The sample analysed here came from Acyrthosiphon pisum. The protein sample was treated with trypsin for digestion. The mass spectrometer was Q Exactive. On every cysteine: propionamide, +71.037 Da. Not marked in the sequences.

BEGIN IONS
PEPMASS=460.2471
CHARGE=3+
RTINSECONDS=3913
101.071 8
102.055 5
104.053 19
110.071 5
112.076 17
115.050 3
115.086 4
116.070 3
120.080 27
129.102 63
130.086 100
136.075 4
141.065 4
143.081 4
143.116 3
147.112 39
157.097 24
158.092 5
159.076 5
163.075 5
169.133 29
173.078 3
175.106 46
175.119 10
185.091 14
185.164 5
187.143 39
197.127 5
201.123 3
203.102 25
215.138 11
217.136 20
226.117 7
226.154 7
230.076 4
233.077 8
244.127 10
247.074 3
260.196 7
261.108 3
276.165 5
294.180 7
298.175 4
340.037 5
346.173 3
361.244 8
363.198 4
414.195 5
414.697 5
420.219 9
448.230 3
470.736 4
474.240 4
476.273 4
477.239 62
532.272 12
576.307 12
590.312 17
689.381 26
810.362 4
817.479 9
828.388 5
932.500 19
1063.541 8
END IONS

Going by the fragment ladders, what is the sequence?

Neutral precursor mass: 1377.719 Da, from m/z 460.2471 at charge 3+.

y series from the C-terminal end, starting value H2O + H+ (19.018):
y1 147.112: +128.094 = K
y2 260.196: +113.084 = L/I
y3 361.244: +101.048 = T
y4 476.273: +115.029 = D
y5 590.312: +114.039 = N
y6 689.381: +99.069 = V
y7 817.479: +128.098 = K
y8 932.500: +115.021 = D
y9 1063.541: +131.041 = M
From the final y ion to the full peptide (MH+): 315.19 = a gap, left open

These singly charged ions give only part of the sequence: [gap 315.19]MDKVNDTLK. Leu and Ile weigh the same, so both are written L.

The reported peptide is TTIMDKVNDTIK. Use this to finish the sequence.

The gap of 315.19 is TTI, calculated 315.179.
The peptide's calculated mass is 1377.717 Da.

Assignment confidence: 99%
Peak labels: {"y(1)": 147.112, "y(2)": 260.196, "y(3)": 361.244, "y(4)": 476.273, "y(5)": 590.312, "y(6)": 689.381, "y(7)": 817.479, "y(8)": 932.500, "y(9)": 1063.541, "y(9)^2": 532.272, "b(2)": 203.102, "y(1)-H2O": 129.102, "y(1)-NH3": 130.086, "b(2)-H2O": 185.091, "b(3)-H2O": 298.175, "a(2)": 175.106, "internal-TI-CO": 187.143, "internal-TI-H2O": 197.127, "internal-TI": 215.138, "internal-ND": 230.076, "internal-DK": 244.127, "internal-MD": 247.074, "Imm-M": 104.053}